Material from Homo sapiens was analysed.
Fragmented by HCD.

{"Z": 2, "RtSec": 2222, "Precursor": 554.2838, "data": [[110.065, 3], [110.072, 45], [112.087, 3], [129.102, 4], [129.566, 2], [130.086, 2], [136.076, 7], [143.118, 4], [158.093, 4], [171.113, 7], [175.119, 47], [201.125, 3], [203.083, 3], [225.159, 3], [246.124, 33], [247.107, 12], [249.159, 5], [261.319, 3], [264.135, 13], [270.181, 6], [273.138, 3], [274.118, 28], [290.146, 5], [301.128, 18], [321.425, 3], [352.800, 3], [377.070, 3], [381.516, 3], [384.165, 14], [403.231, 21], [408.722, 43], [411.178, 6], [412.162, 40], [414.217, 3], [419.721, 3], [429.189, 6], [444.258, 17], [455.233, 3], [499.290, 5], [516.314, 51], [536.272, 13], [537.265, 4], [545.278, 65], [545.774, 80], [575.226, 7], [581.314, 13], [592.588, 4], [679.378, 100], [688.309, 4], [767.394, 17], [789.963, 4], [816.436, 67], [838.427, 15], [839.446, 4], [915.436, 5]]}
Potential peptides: {"QYHYLLDR": "firm, 99%"}
Modified residues: none | Monoisotopic mass: 1106.5509 Da | Precursor mass error: +1.9 ppm | Explained intensity: 76% | Order not fixed by the main ion series: Q1-Y2
Peak assignments:
imm. H 110.072
imm. R-NH3 112.087
imm. Y 136.076
y1-NH3 158.093
y1 175.119
a2 264.135
b2-H2O 274.118
y2 290.146
YH internal 301.128
y3 403.231
y6++ 408.722
b3-H2O 411.178
b3-NH3 412.162
HYL internal 414.217
b3 429.189
y4-NH3 499.290
y4 516.314
precursor-H2O++ 545.278
precursor-NH3++ 545.774
b4-NH3 575.226
y5 679.378
b5-NH3 688.309
y6 816.436
b7-H2O 915.436